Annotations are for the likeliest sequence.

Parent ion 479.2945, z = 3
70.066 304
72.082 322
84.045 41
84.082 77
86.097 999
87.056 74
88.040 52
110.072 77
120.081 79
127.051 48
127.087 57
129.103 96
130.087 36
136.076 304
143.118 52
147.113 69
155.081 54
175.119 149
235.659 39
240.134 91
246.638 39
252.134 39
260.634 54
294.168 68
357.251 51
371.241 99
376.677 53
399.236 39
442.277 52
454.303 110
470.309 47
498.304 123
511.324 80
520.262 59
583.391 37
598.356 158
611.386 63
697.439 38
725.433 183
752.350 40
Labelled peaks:
147.113 → y1
357.251 → y3
454.303 → y4
511.324 → y5
598.356 → y6
399.236 → b3
498.304 → b4
611.386 → b5
725.433 → b6
129.103 → y1-H2O
130.087 → y1-NH3
127.087 → b2-NH3++
371.241 → a3
470.309 → a4
583.391 → a5
697.439 → a6
155.081 → int(GP)
252.134 → int(GPP)
70.066 → imm(P)
72.082 → imm(V)
84.045 → imm(E-H2O)
84.082 → imm(K-NH3)
86.097 → imm(L/I)
87.056 → imm(N)
ID: LREVLNISGPPLK
Match confidence: secure
Modified residues: none | Calculated mass: 1434.8558 Da | Share of listed intensity explained: 72% | Bonds covered: 9 of 12 | From protein: Cytosol aminopeptidase (LAP3, A0ABI7ZES9) | Measured neutral mass: 1434.862 Da | Residues whose order the peaks leave open: L1-E3, P11-L12

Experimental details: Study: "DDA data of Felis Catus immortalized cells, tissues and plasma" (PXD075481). The sample under study is from Felis catus. Recorded for this sample: material: brain tissue; health: healthy. The proteins were cleaved with trypsin. Data were collected with HCD fragmentation on Q Exactive HF.